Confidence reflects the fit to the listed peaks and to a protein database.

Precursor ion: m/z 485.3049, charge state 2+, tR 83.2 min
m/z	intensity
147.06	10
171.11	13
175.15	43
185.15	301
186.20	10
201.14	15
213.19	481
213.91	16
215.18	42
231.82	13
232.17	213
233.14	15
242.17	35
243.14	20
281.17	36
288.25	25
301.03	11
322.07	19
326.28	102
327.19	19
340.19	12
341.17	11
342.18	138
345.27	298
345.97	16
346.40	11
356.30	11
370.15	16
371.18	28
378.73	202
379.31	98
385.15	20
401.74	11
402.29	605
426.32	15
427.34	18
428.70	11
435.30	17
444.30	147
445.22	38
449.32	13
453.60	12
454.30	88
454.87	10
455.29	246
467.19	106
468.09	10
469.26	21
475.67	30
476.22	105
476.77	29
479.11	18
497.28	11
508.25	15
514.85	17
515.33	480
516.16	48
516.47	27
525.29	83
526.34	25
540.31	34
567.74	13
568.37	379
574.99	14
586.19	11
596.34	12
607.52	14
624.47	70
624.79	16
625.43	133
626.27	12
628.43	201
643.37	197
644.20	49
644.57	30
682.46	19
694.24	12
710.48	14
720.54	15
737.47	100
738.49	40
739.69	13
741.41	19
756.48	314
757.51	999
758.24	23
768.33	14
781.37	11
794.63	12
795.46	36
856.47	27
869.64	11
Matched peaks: 175.15: y1+ +R, 288.25: y2+ +L, 345.27: y3+ +G, 402.29: y4+ +G, 515.33: y5+ +I, 628.43: y6+ +L, 757.51: y7+ +E, 379.31: y7++, 856.47: y8+ +V, 213.19: b2+ +LV, 342.18: b3+ +E, 455.29: b4+ +L, 568.37: b5+ +I, 625.43: b6+ +G, 795.46: b8+ +GL, 385.15: y4-NH3+, 185.15: a2+, 476.22: p-H2O++, 516.16: y5+ 13C, 626.27: b6+ 13C
Possible identities:
1) LVELIGGLR (0.99)
Calculated monoisotopic mass: 968.6019 Da | Matched intensity: 63% | Cleavages seen: 8 of 8 | From protein: TIR domain-containing protein (AB1Y20_009135, A0AB34K170) | Position in protein: 253-261 | Organism: Prymnesium parvum | Order taken from the database: none

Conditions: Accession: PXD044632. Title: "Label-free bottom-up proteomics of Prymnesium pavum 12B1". The origin of the sample is Prymnesium parvum. Conditions of this sample: strain: 12B1; material: lyophilized cell pellet; extract: tryptic peptides (urea/SDS lysate). Protease used: trypsin. The spectra come from Orbitrap Fusion, and fragmentation was by CID. Expect fragment mass errors of up to 0.5 m/z.